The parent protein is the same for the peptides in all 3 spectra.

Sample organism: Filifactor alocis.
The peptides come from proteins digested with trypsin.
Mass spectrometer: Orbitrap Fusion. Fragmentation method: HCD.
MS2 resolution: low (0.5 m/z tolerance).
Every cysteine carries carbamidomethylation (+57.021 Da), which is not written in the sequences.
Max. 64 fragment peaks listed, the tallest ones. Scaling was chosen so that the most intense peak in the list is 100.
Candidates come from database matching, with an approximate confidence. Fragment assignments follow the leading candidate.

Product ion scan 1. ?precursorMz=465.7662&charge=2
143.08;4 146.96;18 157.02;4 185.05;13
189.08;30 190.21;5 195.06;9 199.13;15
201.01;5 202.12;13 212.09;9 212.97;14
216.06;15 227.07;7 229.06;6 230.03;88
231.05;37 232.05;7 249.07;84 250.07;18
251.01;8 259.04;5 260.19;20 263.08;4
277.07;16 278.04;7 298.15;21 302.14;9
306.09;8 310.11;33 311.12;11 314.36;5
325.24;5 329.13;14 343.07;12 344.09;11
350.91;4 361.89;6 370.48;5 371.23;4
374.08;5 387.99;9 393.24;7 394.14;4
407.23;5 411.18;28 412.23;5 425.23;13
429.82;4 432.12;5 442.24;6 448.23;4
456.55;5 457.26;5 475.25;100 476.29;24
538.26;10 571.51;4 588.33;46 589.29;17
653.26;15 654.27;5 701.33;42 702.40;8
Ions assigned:
146.96	y1
202.12	a2
212.09	b2-H2O
212.97	b2-NH3
230.03	b2
260.19	y2
325.24	b3-H2O
343.07	b3
475.25	y4
476.29	y4 13C
588.33	y5
589.29	y5 13C
653.26	b6-H2O
701.33	y6
702.40	y6 13C
Best match: DNLISQLK (confident)

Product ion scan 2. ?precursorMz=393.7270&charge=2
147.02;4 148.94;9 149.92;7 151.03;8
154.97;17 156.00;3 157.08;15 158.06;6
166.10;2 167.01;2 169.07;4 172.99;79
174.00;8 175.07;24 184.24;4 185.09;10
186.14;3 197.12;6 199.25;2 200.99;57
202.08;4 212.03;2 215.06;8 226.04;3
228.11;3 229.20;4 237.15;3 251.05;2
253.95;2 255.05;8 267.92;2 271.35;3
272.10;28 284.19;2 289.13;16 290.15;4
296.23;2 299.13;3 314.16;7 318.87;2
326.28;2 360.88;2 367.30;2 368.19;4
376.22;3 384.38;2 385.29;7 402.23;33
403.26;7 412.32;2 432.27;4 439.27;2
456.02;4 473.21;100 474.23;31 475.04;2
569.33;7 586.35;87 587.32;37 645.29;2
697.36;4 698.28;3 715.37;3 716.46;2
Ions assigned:
157.08	y1-H2O
172.99	a2
175.07	y1
200.99	b2
237.15	y4²⁺
272.10	y2-NH3
289.13	y2
314.16	b3
402.23	y3
403.26	y3 13C
473.21	y4
474.23	y4 13C
569.33	y5-NH3
586.35	y5
587.32	y5 13C
697.36	y6-H2O
715.37	y6
Best match: AEIAINR (confident)

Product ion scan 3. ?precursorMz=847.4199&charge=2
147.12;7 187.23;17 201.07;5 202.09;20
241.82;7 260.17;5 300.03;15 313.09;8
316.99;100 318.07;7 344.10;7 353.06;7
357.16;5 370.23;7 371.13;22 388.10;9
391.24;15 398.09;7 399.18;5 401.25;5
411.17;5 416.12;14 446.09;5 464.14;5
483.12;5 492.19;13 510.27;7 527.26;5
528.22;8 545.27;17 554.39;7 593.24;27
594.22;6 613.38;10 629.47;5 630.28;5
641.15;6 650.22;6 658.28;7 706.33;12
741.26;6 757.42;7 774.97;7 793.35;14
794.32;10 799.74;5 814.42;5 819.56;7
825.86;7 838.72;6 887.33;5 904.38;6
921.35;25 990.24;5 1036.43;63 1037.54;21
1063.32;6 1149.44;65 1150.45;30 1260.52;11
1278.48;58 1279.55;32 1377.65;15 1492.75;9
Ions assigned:
147.12	y1
202.09	b2
260.17	y2
300.03	b3-NH3
316.99	b3
388.10	a4
391.24	y3
398.09	b4-H2O
416.12	b4
492.19	y4
527.26	b5-H2O
528.22	b5-NH3
545.27	b5
593.24	y5
594.22	y5 13C
641.15	b6-NH3
658.28	b6
706.33	y6
793.35	y7
904.38	y8-NH3
921.35	y8
1036.43	y9
1037.54	y9 13C
1149.44	y10
1150.45	y10 13C
1260.52	y11-H2O
1278.48	y11
1279.55	y11 13C
1377.65	y12
1492.75	y13
Best match: SNDVELDQSITTMLK (confident)

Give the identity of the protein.
ATP synthase subunit delta (atpH, D6GTQ7).

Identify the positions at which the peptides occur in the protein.
AEIAINR (2-8), DNLISQLK (123-130), SNDVELDQSITTMLK (156-170).

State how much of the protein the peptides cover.
The peptides include 30 of the 181 residues of the protein (17%).